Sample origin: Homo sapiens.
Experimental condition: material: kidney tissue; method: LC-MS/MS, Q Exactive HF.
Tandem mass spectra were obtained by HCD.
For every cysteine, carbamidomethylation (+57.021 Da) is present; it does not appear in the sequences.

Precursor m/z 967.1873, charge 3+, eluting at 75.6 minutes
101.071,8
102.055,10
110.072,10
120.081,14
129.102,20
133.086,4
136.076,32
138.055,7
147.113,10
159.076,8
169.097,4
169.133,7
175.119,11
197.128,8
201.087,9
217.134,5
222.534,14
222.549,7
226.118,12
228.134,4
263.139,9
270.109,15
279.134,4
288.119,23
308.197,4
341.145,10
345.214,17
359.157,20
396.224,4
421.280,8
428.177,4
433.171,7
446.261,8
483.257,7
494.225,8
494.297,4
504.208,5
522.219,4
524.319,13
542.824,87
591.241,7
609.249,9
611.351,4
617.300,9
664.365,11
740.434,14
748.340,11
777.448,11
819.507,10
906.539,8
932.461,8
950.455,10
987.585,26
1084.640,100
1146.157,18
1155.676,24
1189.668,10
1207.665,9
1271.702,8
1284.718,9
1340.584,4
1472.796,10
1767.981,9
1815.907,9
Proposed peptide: ASEAYSPQGLKPVVSTEAPPIIFATPTK, firm, 99%
Formula: C133H211N31O41; Calculated mass: 2898.5379 Da; Error: +0.8 ppm; Cleavages seen: 16 of 27; Protein match: Cytochrome c oxidase subunit 7A2-like, mitochondrial (COX7A2L, O14548); Residues: 17-44; Order taken from the database: A1-S2, P7-K11, P12-V14, S15-T16, P20-I21, F23-A24, P26-T27
Peak annotations:
101.071,8 (Imm-Q)
102.055,10 (Imm-E)
110.072,10 (unassigned)
120.081,14 (Imm-F)
129.102,20 (y1-H2O)
133.086,4 (unassigned)
136.076,32 (Imm-Y)
138.055,7 (unassigned)
147.113,10 (y1)
159.076,8 (b2)
169.097,4 (int AP)
169.133,7 (int PV-CO)
175.119,11 (unassigned)
197.128,8 (int PV)
201.087,9 (int EA)
217.134,5 (unassigned)
222.534,14 (unassigned)
222.549,7 (unassigned)
226.118,12 (int PQ)
228.134,4 (unassigned)
263.139,9 (unassigned)
270.109,15 (b3-H2O)
279.134,4 (unassigned)
288.119,23 (b3)
308.197,4 (int PPI)
341.145,10 (b4-H2O)
345.214,17 (y3)
359.157,20 (b4)
396.224,4 (int PQGL)
421.280,8 (int PPII)
428.177,4 (unassigned)
433.171,7 (unassigned)
446.261,8 (y4)
483.257,7 (unassigned)
494.225,8 (a5)
494.297,4 (y9^2+)
504.208,5 (b5-H2O)
522.219,4 (b5)
524.319,13 (int PQGLK)
542.824,87 (y10^2+)
591.241,7 (b6-H2O)
609.249,9 (b6)
611.351,4 (unassigned)
617.300,9 (unassigned)
664.365,11 (y6)
740.434,14 (unassigned)
748.340,11 (unassigned)
777.448,11 (y7)
819.507,10 (unassigned)
906.539,8 (unassigned)
932.461,8 (unassigned)
950.455,10 (unassigned)
987.585,26 (y9)
1084.640,100 (y10)
1146.157,18 (y22^2+)
1155.676,24 (y11)
1189.668,10 (y23^2+)
1207.665,9 (unassigned)
1271.702,8 (unassigned)
1284.718,9 (y12)
1340.584,4 (unassigned)
1472.796,10 (y14)
1767.981,9 (y17)
1815.907,9 (b18)